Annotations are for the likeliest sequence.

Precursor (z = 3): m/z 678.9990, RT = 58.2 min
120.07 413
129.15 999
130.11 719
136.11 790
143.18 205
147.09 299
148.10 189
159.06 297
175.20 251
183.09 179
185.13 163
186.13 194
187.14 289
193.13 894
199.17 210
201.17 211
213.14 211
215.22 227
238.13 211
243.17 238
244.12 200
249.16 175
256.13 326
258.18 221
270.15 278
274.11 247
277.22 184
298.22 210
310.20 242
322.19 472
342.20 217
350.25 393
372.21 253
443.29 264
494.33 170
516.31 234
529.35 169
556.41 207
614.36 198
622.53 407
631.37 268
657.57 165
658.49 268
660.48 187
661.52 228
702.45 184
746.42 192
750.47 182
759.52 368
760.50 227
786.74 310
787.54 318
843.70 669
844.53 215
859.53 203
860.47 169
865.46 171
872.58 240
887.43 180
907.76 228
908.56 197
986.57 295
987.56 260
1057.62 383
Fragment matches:
  136.11 immonium Y
  159.06 immonium W
  175.20 y1
  193.13 a1
  322.19 a2
  350.25 b2
  516.31 y5
  529.35 y10(2+)
  614.36 y6-NH3
  622.53 y11(2+)
  631.37 y6
  759.52 y7
  786.74 y14(2+)
  843.70 y15(2+)
  872.58 y8
  986.57 y9
  1057.62 y10
Assignment: [+57.0215]-YELEEAWANLKDQAAAR
Reliability: possible, 60%
Other possibilities: YE[+57.0215]LEEAWANLKDQAAAR, unlikely, 20%
The doubt is over which residue is modified.
Source protein: Spectrin alpha chain (A0A913XIN2) | Taxon: Exaiptasia diaphana | Measured neutral mass: 2033.975 Da

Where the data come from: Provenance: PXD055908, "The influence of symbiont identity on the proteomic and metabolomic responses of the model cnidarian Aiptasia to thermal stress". Organism(s): Exaiptasia diaphana. The sample: material: host tissue fraction (symbionts removed). Digested with trypsin. The fragmentation method was HCD, and the measurements were made on Orbitrap Fusion Lumos. Fragment m/z values are accurate only to about 0.5.